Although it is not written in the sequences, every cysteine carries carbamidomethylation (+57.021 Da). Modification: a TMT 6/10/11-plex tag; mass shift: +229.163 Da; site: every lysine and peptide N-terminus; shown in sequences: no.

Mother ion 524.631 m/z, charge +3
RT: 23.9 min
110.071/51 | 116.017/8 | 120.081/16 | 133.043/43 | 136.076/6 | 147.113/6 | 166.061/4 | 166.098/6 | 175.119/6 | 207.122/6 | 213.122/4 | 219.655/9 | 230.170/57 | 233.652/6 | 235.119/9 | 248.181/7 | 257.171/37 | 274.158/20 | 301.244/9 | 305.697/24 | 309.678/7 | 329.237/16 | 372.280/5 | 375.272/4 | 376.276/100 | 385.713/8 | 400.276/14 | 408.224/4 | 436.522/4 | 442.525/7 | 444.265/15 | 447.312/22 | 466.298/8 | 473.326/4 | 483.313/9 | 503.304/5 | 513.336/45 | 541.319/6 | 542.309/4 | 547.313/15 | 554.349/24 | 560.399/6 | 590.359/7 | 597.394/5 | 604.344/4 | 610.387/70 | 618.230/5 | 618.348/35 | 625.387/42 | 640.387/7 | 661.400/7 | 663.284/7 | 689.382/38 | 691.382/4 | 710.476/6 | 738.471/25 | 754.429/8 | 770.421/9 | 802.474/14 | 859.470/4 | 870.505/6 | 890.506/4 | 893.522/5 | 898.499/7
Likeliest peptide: GLM[+15.9949]AALCPHK
Match confidence: confident
Formula: C63[13C]8H120N16[15N]2O17S2 | Monoisotopic mass: 1570.8729 Da | Intensity explained: 70% | Bond coverage: 8 of 9 | Source protein: Monocyte differentiation antigen CD14 (CD14, P08571) | Residues: 211-220 | Observed mass: 1570.871 Da
Fragment annotation: 376.276 y1, 610.387 y3, 230.170 cleaved tag, 110.071 Imm-H, 513.336 y2, 133.043 Imm-C(cam), 625.387 b5-CH4SO, 689.382 b5, 257.171 y2^2, 618.348 b4, 738.471 b6-CH4SO, 554.349 b4-CH4SO, 305.697 y3^2, 547.313 b3, 802.474 b6, 400.276 b2, 770.421 y4, 235.119 internal PH, 483.313 b3-CH4SO, 385.713 y4^2, 898.499 b7-CH4SO, 207.122 internal PH-CO, 372.280 a2

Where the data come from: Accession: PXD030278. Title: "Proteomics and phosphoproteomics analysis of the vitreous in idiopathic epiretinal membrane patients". The sample was obtained from Homo sapiens. Experimental condition: material: vitreous humor. Proteolytic enzyme: trypsin. Acquired on Orbitrap Exploris 480 with HCD.